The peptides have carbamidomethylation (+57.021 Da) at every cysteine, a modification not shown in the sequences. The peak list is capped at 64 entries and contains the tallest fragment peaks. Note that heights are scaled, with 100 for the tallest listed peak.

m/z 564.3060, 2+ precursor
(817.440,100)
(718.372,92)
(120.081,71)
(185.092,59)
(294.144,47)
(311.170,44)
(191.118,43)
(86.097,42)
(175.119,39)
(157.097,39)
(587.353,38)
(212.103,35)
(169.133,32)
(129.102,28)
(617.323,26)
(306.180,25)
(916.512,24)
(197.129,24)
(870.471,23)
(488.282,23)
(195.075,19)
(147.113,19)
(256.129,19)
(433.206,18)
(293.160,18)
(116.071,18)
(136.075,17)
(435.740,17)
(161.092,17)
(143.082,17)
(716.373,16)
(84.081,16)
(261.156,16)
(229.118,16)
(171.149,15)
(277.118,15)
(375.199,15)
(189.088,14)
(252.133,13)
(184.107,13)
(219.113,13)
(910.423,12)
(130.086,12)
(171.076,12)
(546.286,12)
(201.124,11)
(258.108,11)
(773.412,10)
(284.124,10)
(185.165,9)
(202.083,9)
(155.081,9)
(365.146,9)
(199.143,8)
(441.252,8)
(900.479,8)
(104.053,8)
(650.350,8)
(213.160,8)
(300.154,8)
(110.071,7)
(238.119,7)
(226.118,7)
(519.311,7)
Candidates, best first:
  NPVVTEIAER 0.99
Modified residues: none
Theoretical neutral mass: 1126.5982 Da
Cleavages seen: 7 of 9
Protein match: NADP-dependent oxidoreductase domain-containing protein (LOC100792657, A0A0R0KKR3)
Position in protein: 222-231
Peak annotations: 86.097 -> immonium L/I; 175.119 -> y1; 184.107 -> a2; 195.075 -> b2-NH3; 212.103 -> b2; 293.160 -> b3-H2O; 294.144 -> b3-NH3; 311.170 -> b3; 375.199 -> y3; 488.282 -> y4; 617.323 -> y5; 718.372 -> y6; 817.440 -> y7; 916.512 -> y8

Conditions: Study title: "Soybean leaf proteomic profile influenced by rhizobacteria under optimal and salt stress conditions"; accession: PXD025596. The sample was sourced from Glycine max. The protein sample was treated with trypsin for digestion. Analysis was carried out on Q Exactive HF.